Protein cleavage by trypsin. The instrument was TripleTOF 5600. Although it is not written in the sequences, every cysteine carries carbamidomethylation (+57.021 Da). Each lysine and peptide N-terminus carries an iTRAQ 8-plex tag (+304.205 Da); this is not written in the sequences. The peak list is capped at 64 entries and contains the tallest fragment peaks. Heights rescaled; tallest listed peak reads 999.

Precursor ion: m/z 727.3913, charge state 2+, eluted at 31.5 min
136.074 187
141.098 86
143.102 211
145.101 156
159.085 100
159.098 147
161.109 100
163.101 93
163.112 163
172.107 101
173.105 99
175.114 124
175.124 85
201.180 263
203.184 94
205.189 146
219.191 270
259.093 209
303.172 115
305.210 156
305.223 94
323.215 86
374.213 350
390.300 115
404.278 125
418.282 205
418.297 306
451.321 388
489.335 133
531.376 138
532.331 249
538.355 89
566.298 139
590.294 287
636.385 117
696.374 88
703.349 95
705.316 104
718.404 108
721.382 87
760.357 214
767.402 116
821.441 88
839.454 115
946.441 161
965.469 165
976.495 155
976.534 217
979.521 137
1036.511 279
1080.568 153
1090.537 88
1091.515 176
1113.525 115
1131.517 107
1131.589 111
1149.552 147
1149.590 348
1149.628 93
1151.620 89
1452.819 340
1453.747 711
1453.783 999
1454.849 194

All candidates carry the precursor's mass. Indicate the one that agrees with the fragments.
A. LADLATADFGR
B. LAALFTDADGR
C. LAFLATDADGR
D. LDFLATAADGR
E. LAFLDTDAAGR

E (LAFLDTDAAGR). Ion matches (b and y): 4 for A, 4 for B, 5 for C, 3 for D and 10 for E.

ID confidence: 0.99
Assignments: 303.172: y3; 305.210: tag ion; 374.213: y4; 390.300: a1; 418.297: b1; 489.335: b2; 590.294: y6; 705.316: y7; 718.404: parent-H2O^2; 965.469: y9; 1036.511: y10; 1080.568: b7; 1151.620: b8